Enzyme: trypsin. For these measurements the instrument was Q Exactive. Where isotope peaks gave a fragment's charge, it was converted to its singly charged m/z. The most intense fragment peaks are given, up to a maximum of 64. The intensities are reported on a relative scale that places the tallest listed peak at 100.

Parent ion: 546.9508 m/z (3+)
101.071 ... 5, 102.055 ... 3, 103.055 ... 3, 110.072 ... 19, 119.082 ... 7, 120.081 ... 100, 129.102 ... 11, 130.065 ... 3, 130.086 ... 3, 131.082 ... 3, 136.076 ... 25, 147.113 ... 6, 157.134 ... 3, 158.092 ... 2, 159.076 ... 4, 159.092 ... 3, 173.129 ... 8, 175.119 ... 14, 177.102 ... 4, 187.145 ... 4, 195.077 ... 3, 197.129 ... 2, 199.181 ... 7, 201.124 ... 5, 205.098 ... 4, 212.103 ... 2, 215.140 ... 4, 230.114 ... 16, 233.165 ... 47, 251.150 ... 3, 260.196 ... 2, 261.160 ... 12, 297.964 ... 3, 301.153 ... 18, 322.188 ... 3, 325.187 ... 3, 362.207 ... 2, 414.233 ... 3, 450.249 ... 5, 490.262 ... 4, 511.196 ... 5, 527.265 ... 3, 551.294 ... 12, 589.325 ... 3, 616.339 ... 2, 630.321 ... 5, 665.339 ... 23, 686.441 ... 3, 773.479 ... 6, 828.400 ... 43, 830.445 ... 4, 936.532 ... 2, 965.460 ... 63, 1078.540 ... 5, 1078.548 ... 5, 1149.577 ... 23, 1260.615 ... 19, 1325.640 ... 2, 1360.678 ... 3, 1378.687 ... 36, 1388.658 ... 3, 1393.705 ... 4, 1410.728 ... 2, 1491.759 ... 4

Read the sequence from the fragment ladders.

Precursor: m/z 546.9508; charge: 3+; neutral mass: 1637.831 Da.

Starting from water plus a proton (19.018), the y series reads from the C-terminus:
y1 175.119: +156.101 = R
y ion 450.249: +275.130 = perhaps F + Q, or K + M(+15.99) (order unknown)
y ion 551.294: +101.045 = T
y ion 665.339: +114.045 = N
y ion 828.400: +163.061 = Y
y ion 965.460: +137.060 = H
y ion 1078.540: +113.080 = L/I
y ion 1149.577: +71.037 = A
y ion 1378.687: +229.110 = perhaps Q + T (order unknown)
y ion 1491.759: +113.072 = L/I
From the final y ion to the full peptide (MH+): 147.08 = F

The b series is read from the N-terminus and starts from a proton (1.007):
b2 261.160: +260.153 = perhaps F + L/I (order unknown)
b3 362.207: +101.047 = T
b4 490.262: +128.055 = Q
b ion 1393.705: +903.443 = a gap, not read here
End of the b ladder to MH+ - H2O: 227.12 = perhaps A + R, or L/I + N, or Q + V (order unknown)

Given the precursor mass, the b ion at 1393.705 and the y ion at 450.249 break bonds that are 204.11 apart: perhaps F + G (order unknown)
Given the precursor mass, the b ion at 1393.705 and the y ion at 175.119 break bonds that are 71.02 apart: A

These steps get as far as FLTQALHYNT{204.11}AR, leaving the gaps open. L = Leu or Ile.

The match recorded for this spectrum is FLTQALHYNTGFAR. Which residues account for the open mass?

GF weighs 204.090, for the gap of 204.11.
The peptide's calculated mass is 1637.831 Da.

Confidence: 0.99
Fragment annotation: 120.081 -> immonium F, 965.460 -> y8, 233.165 -> a2, 828.400 -> y7, 1378.687 -> y12, 136.076 -> immonium Y, 1149.577 -> y10, 665.339 -> y6, 110.072 -> immonium H, 1260.615 -> y11-17, 301.153 -> internal-TQA, 230.114 -> internal-TQ, 175.119 -> y1, 261.160 -> b2, 551.294 -> y5, 1078.540 -> y9, 630.321 -> y11-18^2, 450.249 -> y4, 101.071 -> immonium Q, 205.098 -> internal-GF, 1491.759 -> y13, 177.102 -> internal-GF-28, 1393.705 -> b12, 187.145 -> internal-LT-28, 159.076 -> internal-TG, 215.140 -> internal-LT, 490.262 -> b4, 131.082 -> internal-TG-28, 1360.678 -> y12-18, 251.150 -> internal-LH, 322.188 -> internal-ALH, 414.233 -> internal-LTQA, 197.129 -> internal-LT-18, 212.103 -> internal-TQ-18, 158.092 -> y1-17, 362.207 -> b3